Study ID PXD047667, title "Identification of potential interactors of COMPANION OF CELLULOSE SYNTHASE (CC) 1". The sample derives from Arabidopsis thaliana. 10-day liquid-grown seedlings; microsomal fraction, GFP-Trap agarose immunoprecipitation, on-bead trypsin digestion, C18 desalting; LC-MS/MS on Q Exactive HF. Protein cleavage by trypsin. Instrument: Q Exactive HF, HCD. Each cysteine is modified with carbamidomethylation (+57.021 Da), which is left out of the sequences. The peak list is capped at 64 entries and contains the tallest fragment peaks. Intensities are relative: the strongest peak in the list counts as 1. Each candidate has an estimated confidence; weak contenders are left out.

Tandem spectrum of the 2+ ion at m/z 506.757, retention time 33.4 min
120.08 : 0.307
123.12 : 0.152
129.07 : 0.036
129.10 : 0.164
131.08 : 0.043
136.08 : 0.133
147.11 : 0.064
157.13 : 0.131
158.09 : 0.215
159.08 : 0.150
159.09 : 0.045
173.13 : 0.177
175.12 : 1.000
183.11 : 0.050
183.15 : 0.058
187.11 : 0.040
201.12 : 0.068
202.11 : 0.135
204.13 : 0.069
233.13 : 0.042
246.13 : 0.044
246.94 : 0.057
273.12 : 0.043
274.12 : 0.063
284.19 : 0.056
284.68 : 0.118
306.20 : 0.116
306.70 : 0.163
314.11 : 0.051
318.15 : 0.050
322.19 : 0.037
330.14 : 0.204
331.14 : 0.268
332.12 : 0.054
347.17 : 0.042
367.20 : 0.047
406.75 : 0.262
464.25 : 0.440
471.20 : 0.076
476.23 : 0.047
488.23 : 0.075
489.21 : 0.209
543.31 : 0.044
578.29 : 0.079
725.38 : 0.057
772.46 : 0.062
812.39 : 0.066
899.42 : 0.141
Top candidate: ISSFNPYGK (near certain, 99%)
Molecular formula: C47H69N11O14 | Matched intensity: 31% | Measured neutral mass: 1011.499 Da
Fragment ions: 120.08: immonium F, 129.10: y1-H2O, 136.08: immonium Y, 147.11: y1, 173.13: a2, 183.11: b2-H2O, 187.11: y2-NH3, 201.12: b2, 204.13: y2, 318.15: PYG internal, 367.20: y3, 464.25: y4, 578.29: y5, 812.39: y7, 899.42: y8